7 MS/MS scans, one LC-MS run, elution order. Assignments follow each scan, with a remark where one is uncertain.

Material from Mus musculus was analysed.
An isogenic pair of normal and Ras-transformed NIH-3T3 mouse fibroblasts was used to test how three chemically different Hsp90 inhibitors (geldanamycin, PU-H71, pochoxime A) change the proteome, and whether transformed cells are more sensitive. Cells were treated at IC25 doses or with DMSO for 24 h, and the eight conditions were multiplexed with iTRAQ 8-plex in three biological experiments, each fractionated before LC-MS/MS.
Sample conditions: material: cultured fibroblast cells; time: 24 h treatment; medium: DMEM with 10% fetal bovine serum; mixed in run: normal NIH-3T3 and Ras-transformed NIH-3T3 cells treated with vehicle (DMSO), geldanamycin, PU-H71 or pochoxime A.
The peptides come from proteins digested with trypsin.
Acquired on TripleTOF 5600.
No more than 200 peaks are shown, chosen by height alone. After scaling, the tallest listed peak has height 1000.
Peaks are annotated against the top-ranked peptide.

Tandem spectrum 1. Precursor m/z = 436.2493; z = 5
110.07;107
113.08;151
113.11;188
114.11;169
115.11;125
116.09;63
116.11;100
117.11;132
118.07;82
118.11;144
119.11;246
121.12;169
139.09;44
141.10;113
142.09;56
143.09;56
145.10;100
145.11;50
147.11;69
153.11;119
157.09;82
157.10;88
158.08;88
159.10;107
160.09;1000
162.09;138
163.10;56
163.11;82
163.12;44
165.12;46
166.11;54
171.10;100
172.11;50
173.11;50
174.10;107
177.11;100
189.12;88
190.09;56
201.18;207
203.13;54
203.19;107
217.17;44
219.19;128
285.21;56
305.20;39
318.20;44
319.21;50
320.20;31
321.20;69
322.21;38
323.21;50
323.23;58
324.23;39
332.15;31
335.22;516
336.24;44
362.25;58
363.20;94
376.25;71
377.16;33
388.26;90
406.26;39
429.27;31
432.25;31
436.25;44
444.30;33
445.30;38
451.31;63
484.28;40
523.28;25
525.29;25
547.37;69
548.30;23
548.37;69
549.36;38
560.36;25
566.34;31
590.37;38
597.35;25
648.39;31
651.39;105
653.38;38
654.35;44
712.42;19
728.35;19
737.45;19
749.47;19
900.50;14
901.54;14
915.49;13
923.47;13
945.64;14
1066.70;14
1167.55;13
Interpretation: no peptide assigned

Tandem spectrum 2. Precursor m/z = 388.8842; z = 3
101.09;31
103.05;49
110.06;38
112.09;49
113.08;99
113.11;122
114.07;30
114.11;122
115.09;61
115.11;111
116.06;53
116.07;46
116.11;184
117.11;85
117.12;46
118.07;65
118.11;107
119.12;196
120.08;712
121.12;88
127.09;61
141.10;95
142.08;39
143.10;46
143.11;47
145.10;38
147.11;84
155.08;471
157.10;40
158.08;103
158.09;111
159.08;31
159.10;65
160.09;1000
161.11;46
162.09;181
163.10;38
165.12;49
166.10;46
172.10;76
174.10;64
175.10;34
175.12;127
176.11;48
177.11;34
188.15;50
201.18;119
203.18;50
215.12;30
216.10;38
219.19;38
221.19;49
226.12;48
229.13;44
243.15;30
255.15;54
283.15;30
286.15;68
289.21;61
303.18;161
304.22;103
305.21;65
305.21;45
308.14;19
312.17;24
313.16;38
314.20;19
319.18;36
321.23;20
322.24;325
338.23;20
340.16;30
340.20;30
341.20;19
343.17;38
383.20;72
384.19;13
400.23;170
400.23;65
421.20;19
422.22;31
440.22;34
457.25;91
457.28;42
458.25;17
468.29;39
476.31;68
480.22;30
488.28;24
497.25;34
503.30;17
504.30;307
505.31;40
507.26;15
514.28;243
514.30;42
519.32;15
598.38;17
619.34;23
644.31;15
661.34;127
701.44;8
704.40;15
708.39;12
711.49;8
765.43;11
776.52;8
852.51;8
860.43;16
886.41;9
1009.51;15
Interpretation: no peptide assigned

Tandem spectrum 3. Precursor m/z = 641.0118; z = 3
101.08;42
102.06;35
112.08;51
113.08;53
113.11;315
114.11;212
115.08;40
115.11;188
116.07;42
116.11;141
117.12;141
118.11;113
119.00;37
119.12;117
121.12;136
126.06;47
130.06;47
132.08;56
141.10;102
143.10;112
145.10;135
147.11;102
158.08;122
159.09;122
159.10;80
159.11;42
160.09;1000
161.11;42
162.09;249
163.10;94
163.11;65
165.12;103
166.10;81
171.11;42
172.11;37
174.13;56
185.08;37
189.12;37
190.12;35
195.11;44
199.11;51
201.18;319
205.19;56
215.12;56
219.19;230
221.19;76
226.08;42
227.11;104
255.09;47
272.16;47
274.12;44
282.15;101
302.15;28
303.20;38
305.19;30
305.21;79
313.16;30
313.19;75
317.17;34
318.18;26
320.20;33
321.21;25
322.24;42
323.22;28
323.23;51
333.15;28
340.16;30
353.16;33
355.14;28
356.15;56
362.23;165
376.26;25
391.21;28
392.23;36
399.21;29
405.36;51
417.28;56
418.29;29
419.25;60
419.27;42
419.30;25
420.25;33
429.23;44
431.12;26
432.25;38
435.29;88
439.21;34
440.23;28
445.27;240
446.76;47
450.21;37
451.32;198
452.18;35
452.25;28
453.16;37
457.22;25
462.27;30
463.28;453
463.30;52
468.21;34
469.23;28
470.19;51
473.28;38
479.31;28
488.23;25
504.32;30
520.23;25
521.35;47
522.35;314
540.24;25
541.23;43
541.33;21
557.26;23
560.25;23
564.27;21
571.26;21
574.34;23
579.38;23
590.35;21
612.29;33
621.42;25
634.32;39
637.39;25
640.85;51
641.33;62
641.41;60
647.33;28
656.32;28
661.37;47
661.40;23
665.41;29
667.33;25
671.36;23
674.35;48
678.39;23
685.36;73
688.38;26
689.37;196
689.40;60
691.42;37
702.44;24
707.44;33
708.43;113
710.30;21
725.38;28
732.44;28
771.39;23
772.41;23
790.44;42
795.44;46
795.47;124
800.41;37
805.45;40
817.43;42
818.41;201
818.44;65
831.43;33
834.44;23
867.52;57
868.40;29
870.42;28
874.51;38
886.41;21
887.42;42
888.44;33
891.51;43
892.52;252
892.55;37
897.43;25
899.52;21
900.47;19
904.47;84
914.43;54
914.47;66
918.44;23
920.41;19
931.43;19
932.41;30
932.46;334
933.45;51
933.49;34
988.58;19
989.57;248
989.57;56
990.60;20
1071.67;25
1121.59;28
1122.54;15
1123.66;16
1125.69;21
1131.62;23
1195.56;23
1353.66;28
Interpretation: not identified

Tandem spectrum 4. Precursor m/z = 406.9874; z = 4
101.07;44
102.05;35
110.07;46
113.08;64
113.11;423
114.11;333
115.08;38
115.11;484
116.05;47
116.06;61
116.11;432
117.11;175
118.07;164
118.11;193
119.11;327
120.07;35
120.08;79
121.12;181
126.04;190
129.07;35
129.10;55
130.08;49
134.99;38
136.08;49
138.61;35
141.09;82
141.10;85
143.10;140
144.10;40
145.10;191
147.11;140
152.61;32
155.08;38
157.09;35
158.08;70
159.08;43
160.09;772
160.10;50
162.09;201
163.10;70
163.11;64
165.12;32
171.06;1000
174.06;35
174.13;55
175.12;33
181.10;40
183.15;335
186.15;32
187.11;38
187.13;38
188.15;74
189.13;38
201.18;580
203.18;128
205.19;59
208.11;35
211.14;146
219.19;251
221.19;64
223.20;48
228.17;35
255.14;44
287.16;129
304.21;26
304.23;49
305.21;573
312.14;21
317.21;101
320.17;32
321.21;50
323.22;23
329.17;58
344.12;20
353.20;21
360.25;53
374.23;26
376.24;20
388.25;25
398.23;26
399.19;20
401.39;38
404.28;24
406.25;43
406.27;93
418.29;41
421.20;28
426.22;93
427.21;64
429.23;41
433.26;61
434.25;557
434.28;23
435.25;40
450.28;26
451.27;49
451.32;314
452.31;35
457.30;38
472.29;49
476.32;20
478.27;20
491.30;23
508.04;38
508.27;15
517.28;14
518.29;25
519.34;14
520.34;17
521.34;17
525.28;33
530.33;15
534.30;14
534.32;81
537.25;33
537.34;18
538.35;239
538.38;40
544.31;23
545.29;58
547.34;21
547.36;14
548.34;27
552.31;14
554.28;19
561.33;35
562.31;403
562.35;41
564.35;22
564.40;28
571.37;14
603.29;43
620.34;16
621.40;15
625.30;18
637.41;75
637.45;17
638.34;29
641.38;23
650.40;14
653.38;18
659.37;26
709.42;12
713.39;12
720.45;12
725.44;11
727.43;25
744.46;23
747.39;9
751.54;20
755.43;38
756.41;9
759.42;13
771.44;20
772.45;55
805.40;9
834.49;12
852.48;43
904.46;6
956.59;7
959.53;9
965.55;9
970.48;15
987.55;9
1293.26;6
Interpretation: unidentified

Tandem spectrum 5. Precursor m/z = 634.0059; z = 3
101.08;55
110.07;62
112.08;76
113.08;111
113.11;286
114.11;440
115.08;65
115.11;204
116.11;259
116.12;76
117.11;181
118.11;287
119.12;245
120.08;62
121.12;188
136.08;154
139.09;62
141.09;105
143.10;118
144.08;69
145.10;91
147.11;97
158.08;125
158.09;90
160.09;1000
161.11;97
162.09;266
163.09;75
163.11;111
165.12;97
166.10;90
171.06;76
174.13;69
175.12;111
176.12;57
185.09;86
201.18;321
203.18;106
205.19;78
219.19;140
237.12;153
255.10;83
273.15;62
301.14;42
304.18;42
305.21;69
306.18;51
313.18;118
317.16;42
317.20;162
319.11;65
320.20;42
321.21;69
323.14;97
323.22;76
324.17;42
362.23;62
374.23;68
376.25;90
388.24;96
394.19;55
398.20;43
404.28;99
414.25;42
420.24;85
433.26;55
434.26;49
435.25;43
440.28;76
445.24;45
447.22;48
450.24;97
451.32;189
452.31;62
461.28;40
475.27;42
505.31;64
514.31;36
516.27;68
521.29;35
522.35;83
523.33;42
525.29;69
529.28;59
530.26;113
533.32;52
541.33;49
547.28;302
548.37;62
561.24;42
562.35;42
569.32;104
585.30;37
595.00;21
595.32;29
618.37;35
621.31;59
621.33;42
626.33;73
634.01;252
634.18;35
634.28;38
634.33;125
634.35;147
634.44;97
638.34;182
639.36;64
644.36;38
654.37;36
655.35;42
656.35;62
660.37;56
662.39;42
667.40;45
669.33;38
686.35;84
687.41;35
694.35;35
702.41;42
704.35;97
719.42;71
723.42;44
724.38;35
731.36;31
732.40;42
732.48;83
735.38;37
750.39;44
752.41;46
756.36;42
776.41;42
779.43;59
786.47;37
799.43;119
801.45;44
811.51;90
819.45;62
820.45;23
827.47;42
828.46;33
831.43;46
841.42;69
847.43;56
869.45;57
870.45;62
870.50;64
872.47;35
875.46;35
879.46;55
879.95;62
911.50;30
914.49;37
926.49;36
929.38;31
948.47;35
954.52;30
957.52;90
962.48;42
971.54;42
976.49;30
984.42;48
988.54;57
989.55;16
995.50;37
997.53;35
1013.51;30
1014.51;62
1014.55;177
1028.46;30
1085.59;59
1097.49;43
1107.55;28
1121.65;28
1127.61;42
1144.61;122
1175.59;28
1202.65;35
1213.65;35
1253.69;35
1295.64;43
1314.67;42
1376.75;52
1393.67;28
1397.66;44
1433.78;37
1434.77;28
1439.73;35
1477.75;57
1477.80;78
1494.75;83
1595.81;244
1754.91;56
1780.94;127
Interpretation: unassigned

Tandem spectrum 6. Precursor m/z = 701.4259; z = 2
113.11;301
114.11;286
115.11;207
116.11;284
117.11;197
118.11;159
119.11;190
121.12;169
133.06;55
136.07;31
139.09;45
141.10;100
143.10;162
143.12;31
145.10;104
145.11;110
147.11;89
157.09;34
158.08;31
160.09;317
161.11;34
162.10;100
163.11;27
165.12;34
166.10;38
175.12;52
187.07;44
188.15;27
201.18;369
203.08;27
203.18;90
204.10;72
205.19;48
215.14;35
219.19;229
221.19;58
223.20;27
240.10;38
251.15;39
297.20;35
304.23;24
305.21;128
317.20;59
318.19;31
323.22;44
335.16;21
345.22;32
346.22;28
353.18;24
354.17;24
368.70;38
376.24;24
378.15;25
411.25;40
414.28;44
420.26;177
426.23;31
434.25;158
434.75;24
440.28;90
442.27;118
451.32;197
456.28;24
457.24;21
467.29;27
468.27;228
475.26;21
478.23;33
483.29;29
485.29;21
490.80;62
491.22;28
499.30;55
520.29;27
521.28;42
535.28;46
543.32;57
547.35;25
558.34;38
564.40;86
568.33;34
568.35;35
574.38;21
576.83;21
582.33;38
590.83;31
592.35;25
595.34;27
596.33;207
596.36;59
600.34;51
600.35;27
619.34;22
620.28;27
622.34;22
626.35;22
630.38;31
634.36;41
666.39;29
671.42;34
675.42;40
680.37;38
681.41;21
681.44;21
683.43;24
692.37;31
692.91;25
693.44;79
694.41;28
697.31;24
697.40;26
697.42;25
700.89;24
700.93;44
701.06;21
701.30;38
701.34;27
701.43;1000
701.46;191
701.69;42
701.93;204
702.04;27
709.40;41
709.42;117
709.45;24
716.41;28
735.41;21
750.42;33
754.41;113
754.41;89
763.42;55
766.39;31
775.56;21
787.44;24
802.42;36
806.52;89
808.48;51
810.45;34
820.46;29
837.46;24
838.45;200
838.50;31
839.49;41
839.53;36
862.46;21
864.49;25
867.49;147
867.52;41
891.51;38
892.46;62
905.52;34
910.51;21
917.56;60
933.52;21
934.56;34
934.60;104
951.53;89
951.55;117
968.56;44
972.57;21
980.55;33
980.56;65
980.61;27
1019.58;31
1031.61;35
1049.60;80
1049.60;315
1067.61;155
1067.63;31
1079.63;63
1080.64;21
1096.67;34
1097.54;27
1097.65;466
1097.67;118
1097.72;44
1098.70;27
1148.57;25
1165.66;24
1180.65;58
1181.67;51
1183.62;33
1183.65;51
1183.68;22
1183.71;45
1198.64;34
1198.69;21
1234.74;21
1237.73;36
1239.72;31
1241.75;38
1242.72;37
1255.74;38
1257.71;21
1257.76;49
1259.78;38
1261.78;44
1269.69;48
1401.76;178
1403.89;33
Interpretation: unidentified

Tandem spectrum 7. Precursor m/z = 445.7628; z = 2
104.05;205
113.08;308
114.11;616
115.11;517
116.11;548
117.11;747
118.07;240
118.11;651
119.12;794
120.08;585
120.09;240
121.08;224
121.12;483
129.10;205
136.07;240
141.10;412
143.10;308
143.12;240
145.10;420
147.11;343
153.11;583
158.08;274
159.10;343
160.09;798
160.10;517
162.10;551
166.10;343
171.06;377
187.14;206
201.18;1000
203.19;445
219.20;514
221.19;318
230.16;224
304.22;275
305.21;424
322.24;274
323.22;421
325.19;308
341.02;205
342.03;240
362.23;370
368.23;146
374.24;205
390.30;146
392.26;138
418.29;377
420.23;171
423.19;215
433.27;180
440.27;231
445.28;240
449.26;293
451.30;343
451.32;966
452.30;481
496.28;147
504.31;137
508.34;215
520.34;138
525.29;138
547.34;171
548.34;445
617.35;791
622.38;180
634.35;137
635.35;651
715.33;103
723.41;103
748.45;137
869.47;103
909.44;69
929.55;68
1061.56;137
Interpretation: unidentified